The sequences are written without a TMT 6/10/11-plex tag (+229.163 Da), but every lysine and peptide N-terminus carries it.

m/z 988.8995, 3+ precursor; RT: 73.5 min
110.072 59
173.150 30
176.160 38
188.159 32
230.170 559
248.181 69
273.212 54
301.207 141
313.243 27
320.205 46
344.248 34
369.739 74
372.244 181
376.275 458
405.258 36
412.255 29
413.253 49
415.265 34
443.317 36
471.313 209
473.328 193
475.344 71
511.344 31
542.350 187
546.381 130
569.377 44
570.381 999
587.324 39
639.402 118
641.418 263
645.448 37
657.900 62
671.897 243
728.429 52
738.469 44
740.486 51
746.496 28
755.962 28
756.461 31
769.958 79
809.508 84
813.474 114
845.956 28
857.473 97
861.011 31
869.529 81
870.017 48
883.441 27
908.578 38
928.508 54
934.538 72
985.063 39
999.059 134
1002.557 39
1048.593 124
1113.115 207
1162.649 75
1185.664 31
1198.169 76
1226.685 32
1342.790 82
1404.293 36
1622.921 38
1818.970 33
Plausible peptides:
1) AAVAWEAGKPVSIEEVEVAPPK: near certain, 99%
Monoisotopic mass: 2963.6940 Da | Bonds covered: 19 of 21 | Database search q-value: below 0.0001 | Neutral mass: 2963.677 Da
Peak assignments:
ion	m/z
cleaved tag	230.170
a1	273.212
b1	301.207
a2	344.248
b2	372.244
y1	376.275
a3	443.317
b3	471.313
y2	473.328
b4	542.350
y3	570.381
y4	641.418
b9^2+	671.897
b5	728.429
y5	740.486
b11^2+	769.958
b12^2+	813.474
b6	857.473
b13-18^2+	861.011
y6	869.529
b13^2+	870.017
b7	928.508
b14^2+	934.538
b15^2+	999.059
b16^2+	1048.593
b17^2+	1113.115
b18^2+	1162.649
b19^2+	1198.169
y9	1226.685
b9	1342.790
y13	1622.921

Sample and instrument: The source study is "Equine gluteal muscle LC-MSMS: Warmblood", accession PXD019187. The sample was obtained from Equus caballus. Recorded for this sample: strain: Warmblood; material: gluteus medius muscle; mixed groups: myofibrillar myopathy and control horses in one TMT10 set; extract: RIPA buffer protein extract, tryptic peptides. The enzyme used for digestion was trypsin. MS/MS acquired on Q Exactive HF.